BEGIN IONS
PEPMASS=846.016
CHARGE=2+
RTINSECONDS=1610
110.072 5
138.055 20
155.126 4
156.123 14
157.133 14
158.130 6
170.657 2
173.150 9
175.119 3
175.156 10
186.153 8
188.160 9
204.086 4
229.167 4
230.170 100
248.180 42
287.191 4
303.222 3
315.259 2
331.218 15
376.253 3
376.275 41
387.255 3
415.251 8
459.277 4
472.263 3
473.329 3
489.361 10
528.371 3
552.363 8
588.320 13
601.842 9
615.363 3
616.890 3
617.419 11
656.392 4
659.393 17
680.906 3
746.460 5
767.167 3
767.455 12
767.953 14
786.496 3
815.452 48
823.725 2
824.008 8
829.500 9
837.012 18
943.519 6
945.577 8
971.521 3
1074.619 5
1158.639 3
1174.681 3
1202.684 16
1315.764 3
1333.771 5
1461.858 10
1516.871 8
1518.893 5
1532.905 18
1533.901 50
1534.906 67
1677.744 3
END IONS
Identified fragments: 376.275 (y1 +K[TMT6plex]) | 489.361 (y2 +I) | 617.419 (y3 +Q) | 746.460 (y4 +E) | 552.363 (y5 2+ +K[TMT6plex]) | 616.890 (y6 2+ +E) | 331.218 (b1 +[TMT6plex]-T) | 459.277 (b2 +Q) | 588.320 (b3 +E) | 945.577 (b4 +K[TMT6plex]) | 1074.619 (b5 +E) | 1202.684 (b6 +Q) | 601.842 (b6 2+) | 1315.764 (b7 +I) | 303.222 (a1) | 1174.681 (a6) | 837.012 (parent-H2O 2+) | 615.363 (int QEK[TMT6plex]) | 230.170 (intact tag)
Peptide call: [TMT6plex]-TQEK[TMT6plex]EQIK[TMT6plex] (99%)
Elemental formula: C66[13C]12H134N15[15N]3O22 | Backbone bonds with an ion: 7 of 7 | Order not fixed by the main ion series: none

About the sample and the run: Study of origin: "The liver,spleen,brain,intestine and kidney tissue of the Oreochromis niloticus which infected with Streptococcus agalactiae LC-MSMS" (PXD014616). Derived from Oreochromis niloticus niloticus. Proteolytic enzyme: trypsin. Fragmentation: HCD; instrument: Q Exactive.